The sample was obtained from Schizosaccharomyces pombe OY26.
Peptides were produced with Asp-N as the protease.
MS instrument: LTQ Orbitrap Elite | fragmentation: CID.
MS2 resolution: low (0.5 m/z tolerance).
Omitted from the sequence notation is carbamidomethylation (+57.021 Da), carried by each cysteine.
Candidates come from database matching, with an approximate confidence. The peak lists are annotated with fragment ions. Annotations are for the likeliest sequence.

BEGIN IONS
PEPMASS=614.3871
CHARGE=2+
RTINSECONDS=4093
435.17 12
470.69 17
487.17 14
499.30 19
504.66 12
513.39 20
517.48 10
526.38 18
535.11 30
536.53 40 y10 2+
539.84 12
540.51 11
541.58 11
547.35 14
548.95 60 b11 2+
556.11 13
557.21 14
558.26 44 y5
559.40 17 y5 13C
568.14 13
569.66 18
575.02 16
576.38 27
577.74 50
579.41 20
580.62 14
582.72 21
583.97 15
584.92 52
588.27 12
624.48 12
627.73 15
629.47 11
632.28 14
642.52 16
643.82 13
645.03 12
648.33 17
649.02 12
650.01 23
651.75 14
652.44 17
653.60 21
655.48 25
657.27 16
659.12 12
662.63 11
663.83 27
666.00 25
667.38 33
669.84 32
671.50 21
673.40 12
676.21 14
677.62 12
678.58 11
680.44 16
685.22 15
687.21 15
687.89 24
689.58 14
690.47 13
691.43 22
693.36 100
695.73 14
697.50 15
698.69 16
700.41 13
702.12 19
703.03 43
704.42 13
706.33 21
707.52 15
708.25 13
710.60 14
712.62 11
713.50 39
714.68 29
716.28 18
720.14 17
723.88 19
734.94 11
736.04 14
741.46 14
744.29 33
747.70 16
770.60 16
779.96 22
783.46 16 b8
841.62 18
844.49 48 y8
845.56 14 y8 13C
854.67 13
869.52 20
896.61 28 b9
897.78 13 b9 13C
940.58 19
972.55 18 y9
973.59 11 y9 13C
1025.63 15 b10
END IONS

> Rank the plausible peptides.
GVVKGKTLLEAI - confident, 99%

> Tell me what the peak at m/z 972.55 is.
The m/z 972.55 peak is y9, meaning the last 9 residues (KGKTLLEAI), charge 1+.

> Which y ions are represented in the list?
y5, y8, y9 and y10.

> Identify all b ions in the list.
b8, b9, b10 and b11.